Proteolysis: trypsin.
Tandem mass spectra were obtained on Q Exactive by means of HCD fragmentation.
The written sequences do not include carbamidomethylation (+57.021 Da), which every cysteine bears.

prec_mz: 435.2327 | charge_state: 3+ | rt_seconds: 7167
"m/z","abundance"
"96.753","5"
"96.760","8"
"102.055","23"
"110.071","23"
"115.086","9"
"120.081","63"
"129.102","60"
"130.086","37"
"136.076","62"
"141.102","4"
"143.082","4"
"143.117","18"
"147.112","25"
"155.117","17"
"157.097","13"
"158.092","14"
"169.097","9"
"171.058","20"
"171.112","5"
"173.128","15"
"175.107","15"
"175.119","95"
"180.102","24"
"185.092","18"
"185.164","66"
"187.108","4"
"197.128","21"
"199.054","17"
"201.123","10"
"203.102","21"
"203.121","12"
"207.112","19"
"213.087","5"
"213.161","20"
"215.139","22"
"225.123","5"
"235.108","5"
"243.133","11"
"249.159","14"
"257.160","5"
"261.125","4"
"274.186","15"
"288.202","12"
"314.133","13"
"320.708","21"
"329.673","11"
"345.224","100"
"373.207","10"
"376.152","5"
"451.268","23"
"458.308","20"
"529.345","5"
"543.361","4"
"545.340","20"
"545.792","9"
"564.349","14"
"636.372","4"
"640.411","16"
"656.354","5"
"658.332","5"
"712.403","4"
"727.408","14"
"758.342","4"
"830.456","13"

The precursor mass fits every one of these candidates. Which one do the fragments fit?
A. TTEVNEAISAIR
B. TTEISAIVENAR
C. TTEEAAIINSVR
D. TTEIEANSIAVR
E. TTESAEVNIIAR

D. Match counts for b and y ions: 3 for A, 2 for B, 3 for C, 6 for D and 2 for E.

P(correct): 0.99
Fragment assignments: 345.224 [y3+] | 175.119 [y1+] | 102.055 [immonium E] | 203.102 [b2+] | 458.308 [y4+] | 545.340 [y5+] | 185.092 [b2-H2O+] | 175.107 [a2+] | 274.186 [y2+] | 158.092 [y1-NH3+] | 314.133 [b3-H2O+] | 257.160 [y2-NH3+] | 712.403 [y7-H2O+]